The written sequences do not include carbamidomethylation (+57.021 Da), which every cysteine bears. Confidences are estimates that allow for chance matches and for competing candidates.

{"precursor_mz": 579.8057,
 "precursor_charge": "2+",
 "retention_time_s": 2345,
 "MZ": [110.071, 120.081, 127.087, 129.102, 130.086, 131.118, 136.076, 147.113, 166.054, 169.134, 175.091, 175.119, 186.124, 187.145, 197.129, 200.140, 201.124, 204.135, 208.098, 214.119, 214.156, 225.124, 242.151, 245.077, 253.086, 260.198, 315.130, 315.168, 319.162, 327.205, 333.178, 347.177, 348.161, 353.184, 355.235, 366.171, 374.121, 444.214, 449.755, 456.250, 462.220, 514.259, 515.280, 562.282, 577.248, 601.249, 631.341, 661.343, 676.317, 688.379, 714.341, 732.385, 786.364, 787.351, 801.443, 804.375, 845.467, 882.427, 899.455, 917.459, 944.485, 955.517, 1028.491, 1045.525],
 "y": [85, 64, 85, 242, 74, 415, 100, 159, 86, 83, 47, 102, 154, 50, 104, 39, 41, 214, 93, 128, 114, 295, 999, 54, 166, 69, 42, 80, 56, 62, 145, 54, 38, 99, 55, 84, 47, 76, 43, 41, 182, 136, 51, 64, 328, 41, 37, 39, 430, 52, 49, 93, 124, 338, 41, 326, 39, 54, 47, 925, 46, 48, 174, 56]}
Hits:
1. LQIQVDEEGK	99%
Elemental formula: C49H83N13O19; Theoretical neutral mass: 1157.5928 Da; Share of listed intensity explained: 67%; Precursor neutral mass: 1157.597 Da; Order not shown by the fragments: none
Peaks accounted for:
mz,ion
129.102,y1-H2O
130.086,y1-NH3
147.113,y1
186.124,y2-H2O
204.135,y2
214.156,a2
225.124,b2-NH3
242.151,b2
245.077,internal DE
315.168,y3-H2O
333.178,y3
355.235,b3
374.121,internal DEE
444.214,y4-H2O
456.250,internal IQVD
462.220,y4
514.259,y9-H2O 2+
577.248,y5
676.317,y6
786.364,y7-H2O
787.351,y7-NH3
804.375,y7
899.455,y8-H2O
917.459,y8
1028.491,y9-NH3
1045.525,y9

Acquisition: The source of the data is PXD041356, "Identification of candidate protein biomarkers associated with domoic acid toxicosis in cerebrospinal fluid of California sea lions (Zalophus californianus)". Derived from Zalophus californianus. Post-mortem CSF (100 µg protein) lysed in SDS/TEAB, reduced with DTT, alkylated with chloroacetamide, S-Trap trypsin digestion, C18 cleanup; nano-LC C18 65 min gradient on Orbitrap Fusion Lumos, positive mode, DDA with HCD. The digest was prepared with trypsin. Acquisition was done on Orbitrap Fusion Lumos.